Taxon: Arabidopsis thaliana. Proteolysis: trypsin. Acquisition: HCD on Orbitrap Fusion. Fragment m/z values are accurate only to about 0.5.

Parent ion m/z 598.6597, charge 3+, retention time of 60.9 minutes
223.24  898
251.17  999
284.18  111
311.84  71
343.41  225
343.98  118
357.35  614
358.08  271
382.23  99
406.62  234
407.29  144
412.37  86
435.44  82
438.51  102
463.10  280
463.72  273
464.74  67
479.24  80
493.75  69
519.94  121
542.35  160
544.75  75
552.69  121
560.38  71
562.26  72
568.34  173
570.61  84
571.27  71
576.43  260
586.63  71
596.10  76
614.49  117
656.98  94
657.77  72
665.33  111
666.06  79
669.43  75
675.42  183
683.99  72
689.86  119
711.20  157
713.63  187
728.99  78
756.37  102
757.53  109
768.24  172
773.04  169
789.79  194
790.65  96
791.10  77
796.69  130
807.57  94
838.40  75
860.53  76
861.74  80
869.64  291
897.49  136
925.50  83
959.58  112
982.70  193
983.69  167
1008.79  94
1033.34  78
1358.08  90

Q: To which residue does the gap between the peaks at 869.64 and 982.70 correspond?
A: Between the peaks lies a gap of 113.06, matching leucine or isoleucine (L/I), for which the residue mass is 113.08.

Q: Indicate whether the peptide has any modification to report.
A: No modifications to list.

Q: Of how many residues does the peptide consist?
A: Residues: 16.

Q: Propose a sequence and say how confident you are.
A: HIPDLHVLISTPFHPA - very high

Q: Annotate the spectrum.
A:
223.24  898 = a2
251.17  999 = b2
284.18  111 = unassigned
311.84  71 = unassigned
343.41  225 = unassigned
343.98  118 = unassigned
357.35  614 = b6++
358.08  271 = unassigned
382.23  99 = unassigned
406.62  234 = unassigned
407.29  144 = unassigned
412.37  86 = unassigned
435.44  82 = y8++ or a4
438.51  102 = unassigned
463.10  280 = unassigned
463.72  273 = b8++
464.74  67 = unassigned
479.24  80 = unassigned
493.75  69 = unassigned
519.94  121 = b9++
542.35  160 = unassigned
544.75  75 = unassigned
552.69  121 = unassigned
560.38  71 = unassigned
562.26  72 = unassigned
568.34  173 = y5
570.61  84 = unassigned
571.27  71 = unassigned
576.43  260 = b5
586.63  71 = unassigned
596.10  76 = unassigned
614.49  117 = unassigned
656.98  94 = unassigned
657.77  72 = unassigned
665.33  111 = unassigned
666.06  79 = unassigned
669.43  75 = y6
675.42  183 = unassigned
683.99  72 = unassigned
689.86  119 = unassigned
711.20  157 = unassigned
713.63  187 = b6
728.99  78 = unassigned
756.37  102 = y7
757.53  109 = unassigned
768.24  172 = unassigned
773.04  169 = unassigned
789.79  194 = unassigned
790.65  96 = unassigned
791.10  77 = unassigned
796.69  130 = unassigned
807.57  94 = unassigned
838.40  75 = unassigned
860.53  76 = unassigned
861.74  80 = unassigned
869.64  291 = y8
897.49  136 = unassigned
925.50  83 = b8
959.58  112 = unassigned
982.70  193 = y9
983.69  167 = unassigned
1008.79  94 = unassigned
1033.34  78 = unassigned
1358.08  90 = unassigned

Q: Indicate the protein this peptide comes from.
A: Formate dehydrogenase, chloroplastic/mitochondrial (FDH1, Q9S7E4), residues 92 to 107 (other genes whose proteins hold it: 1).